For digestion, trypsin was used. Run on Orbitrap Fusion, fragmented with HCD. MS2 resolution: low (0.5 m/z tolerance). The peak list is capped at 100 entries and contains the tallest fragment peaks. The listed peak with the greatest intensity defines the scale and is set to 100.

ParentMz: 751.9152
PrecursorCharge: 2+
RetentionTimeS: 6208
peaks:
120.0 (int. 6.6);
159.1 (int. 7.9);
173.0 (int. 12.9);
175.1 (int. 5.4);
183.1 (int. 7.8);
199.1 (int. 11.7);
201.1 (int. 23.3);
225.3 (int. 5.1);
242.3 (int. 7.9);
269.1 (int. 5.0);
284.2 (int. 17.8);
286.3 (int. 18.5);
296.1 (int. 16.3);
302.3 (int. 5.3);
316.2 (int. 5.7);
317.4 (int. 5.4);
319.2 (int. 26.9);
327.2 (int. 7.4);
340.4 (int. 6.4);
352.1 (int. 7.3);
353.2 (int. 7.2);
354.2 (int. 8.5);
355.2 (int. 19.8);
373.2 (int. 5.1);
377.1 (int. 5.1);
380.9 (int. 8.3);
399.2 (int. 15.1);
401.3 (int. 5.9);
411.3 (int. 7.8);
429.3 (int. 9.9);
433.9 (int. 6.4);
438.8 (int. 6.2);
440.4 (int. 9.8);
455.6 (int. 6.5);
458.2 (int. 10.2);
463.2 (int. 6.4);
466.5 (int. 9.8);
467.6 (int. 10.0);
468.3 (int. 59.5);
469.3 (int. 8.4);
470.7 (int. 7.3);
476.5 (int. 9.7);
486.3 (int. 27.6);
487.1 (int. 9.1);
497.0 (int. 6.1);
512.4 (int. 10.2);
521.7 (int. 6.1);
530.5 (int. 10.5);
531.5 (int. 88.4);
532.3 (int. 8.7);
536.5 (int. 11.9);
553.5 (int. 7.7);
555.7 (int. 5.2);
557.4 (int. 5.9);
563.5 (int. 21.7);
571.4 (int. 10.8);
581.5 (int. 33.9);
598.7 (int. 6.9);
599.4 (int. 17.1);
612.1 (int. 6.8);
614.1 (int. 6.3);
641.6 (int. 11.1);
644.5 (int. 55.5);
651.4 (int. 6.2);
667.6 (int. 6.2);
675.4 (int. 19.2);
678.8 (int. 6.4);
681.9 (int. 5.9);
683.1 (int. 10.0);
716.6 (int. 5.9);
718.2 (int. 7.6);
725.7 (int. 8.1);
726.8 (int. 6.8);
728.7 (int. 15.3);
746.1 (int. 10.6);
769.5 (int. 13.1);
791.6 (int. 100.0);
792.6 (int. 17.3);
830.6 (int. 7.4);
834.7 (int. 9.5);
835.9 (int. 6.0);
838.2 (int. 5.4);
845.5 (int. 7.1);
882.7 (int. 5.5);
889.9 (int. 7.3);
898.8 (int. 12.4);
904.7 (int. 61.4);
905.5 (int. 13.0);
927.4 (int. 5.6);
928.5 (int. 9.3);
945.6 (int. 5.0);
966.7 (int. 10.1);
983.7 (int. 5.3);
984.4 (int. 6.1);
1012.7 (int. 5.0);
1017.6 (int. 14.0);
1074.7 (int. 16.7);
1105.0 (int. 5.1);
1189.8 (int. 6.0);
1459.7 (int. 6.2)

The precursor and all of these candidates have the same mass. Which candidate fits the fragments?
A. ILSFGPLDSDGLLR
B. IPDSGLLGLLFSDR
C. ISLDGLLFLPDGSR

C. Matched fragment ions of the b and y series: 6 for A, 2 for B and 15 for C.

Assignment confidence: 99%
Marked peaks: y1 (175.1), b2-H2O (183.1), b2 (201.1), a3 (286.3), b3-H2O (296.1), y3-NH3 (302.3), y3 (319.2), a4 (401.3), b4-H2O (411.3), b4 (429.3), b5-H2O (468.3), b5-H2O 13C (469.3), b5 (486.3), y5 (531.5), y5 13C (532.3), a6 (571.4), b6-H2O (581.5), b6 (599.4), y6 (644.5), y7 (791.6), y7 13C (792.6), y8 (904.7), y8 13C (905.5), y9 (1017.6), y10 (1074.7), y11 (1189.8)